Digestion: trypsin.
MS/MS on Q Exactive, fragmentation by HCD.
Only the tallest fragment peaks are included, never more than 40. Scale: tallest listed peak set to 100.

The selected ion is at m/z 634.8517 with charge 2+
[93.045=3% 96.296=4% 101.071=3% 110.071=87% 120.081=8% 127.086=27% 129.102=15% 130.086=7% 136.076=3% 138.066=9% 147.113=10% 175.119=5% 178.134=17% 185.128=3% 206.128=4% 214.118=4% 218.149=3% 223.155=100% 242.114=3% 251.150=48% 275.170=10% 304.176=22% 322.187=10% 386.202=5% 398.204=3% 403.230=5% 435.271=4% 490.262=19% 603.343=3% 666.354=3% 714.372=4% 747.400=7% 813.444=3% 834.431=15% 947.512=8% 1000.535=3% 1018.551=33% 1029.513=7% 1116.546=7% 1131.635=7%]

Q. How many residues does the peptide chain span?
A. 13 residues long.

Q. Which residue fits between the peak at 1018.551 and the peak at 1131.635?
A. Observed 113.084, residue mass 113.084, matched to leucine or isoleucine (L/I).

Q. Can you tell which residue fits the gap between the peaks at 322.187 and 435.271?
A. A residue mass of 113.084, that of leucine or isoleucine (L/I), matches the observed gap of 113.084.

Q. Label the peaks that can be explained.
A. 101.07 (Q immonium), 110.07 (H immonium), 129.10 (y1-H2O), 130.09 (y1-NH3), 147.11 (y1), 185.13 (internal IA), 218.15 (y2), 223.16 (a2), 251.15 (b2), 275.17 (y3), 304.18 (b3-H2O), 322.19 (b3), 386.20 (y4-NH3), 403.23 (y4), 435.27 (b4), 490.26 (y5), 603.34 (y6), 666.35 (b7), 747.40 (y8), 834.43 (y9), 947.51 (y10), 1000.54 (y11-H2O), 1018.55 (y11), 1131.64 (y12)

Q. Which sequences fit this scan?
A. HIALSGSISQGAK
ID confidence: 99%

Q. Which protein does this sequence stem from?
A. Transcriptional regulator ModE (modE, P0A9G9), residues 27 to 39.

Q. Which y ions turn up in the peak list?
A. y1, y2, y3, y4, y5, y6, y8, y9, y10, y11 and y12.

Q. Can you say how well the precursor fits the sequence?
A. The error is +0.3 ppm, given a calculated m/z of 634.8515.